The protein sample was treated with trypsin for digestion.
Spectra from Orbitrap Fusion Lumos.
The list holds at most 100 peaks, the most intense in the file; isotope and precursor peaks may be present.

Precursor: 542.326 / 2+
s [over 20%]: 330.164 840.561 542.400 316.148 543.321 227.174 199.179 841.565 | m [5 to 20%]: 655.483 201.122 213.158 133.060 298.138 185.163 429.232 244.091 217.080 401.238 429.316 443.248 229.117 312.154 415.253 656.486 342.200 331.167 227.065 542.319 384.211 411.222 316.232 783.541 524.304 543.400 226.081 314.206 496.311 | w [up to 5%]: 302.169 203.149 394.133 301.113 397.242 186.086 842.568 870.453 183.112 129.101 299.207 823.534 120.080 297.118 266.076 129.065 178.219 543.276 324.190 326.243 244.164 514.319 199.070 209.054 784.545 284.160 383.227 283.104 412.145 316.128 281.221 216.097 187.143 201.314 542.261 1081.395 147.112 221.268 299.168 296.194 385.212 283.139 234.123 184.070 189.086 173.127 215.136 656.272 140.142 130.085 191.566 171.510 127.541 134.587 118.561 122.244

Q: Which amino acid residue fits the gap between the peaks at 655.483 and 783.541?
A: They sit 128.058 apart, and that matches glutamine (Q) (residue mass 128.059).

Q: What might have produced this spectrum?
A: {"DQGQILLLR(+28.03)": 0.90}

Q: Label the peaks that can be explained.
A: {"203.15": "y1", "216.10": "a2", "226.08": "b2-H2O", "227.07": "b2-NH3", "244.09": "b2", "283.10": "b3-H2O", "299.17": "internal-GQI", "299.21": "y2-NH3", "301.11": "b3", "316.23": "y2", "412.15": "b4-NH3", "429.32": "y3", "655.48": "y5", "656.49": "y5 isotope", "783.54": "y6", "784.55": "y6 isotope", "823.53": "y7-NH3", "840.56": "y7", "841.57": "y7 isotope", "842.57": "y7 2nd isotope"}

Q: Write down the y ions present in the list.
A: y1, y2, y3, y5, y6 and y7.

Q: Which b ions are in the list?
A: b2 and b3.

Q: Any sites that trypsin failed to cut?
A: There are none.

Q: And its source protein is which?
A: Translation initiation factor IF-3 (Fjoh_0025, A5FP02), residues 89 to 97.